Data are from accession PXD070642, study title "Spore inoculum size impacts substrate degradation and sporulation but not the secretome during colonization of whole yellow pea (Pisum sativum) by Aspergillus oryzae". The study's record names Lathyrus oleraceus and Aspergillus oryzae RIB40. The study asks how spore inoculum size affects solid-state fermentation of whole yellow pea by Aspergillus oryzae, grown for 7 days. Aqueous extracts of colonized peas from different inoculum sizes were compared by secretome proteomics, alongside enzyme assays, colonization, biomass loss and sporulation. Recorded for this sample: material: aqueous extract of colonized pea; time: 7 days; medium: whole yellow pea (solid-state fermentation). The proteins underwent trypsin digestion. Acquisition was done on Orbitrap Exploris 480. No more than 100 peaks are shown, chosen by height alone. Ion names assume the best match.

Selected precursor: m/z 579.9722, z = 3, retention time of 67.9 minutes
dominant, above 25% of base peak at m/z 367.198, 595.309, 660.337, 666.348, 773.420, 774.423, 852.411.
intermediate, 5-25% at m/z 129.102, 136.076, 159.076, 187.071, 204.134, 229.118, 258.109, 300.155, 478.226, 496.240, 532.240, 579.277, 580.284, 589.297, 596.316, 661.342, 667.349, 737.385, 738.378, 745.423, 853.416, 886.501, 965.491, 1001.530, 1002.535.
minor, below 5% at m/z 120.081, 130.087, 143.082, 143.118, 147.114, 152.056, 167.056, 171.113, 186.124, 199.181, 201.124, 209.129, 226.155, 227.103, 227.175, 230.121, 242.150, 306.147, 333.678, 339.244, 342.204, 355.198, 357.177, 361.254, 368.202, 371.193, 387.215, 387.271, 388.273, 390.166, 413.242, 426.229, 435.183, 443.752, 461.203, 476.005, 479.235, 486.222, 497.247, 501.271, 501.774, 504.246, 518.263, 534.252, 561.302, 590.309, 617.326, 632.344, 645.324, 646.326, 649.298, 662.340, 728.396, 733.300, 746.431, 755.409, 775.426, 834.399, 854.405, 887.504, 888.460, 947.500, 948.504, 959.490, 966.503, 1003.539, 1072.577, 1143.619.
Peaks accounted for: 129.102: y1-H2O | 130.087: y1-NH3 | 136.076: Y immonium | 143.082: AA internal | 143.118: AV-CO internal | 147.114: y1 | 159.076: DA-CO internal | 171.113: AV internal | 186.124: y2-H2O | 187.071: DA internal | 199.181: LI-CO internal | 201.124: ID-CO internal | 204.134: y2 | 209.129: b2-NH3 | 226.155: b2 | 227.103: PE internal | 227.175: LI internal | 229.118: ID internal | 230.121: ID internal 13C | 242.150: AAV internal | 258.109: DAA internal | 300.155: IDA internal | 306.147: YAA internal | 333.678: y6²⁺ | 342.204: LID internal | 355.198: b3 | 357.177: DAAV internal | 367.198: y3 | 368.202: y3 13C | 371.193: IDAA internal | 387.215: b7²⁺ | 390.166: PEY internal | 413.242: ALID internal | 443.752: b8²⁺ | 461.203: PEYA internal | 478.226: y4-H2O | 496.240: y4 | 497.247: y4 13C | 501.271: b9²⁺ | 501.774: b9²⁺ 13C | 518.263: b4 | 532.240: PEYAA internal | 561.302: a5 | 589.297: b5 | 595.309: y5 | 596.316: y5 13C | 632.344: a6 | 645.324: PEYAAL internal | 646.326: PEYAAL internal 13C | 660.337: b6 | 661.342: b6 13C | 662.340: b6 13C2 | 666.348: y6 | 667.349: y6 13C | 737.385: y7 | 745.423: a7 | 746.431: a7 13C | 755.409: b7-H2O | 773.420: b7 | 774.423: b7 13C | 775.426: b7 13C2 | 834.399: y8-H2O | 852.411: y8 | 853.416: y8 13C | 886.501: b8 | 887.504: b8 13C | 965.491: y9 | 1001.530: b9 | 1002.535: b9 13C | 1003.539: b9 13C2 | 1072.577: b10 | 1143.619: b11
Match: KPEYAALIDAAVEYGK
Probability correct: 99%
Close rivals: none in contention
PTMs: none | Theoretical neutral mass: 1736.8985 Da | Precursor mass error: -2.1 ppm | Matched intensity: 91% | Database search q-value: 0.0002 | Protein's organism: Aspergillus oryzae | Measured neutral mass: 1736.895 Da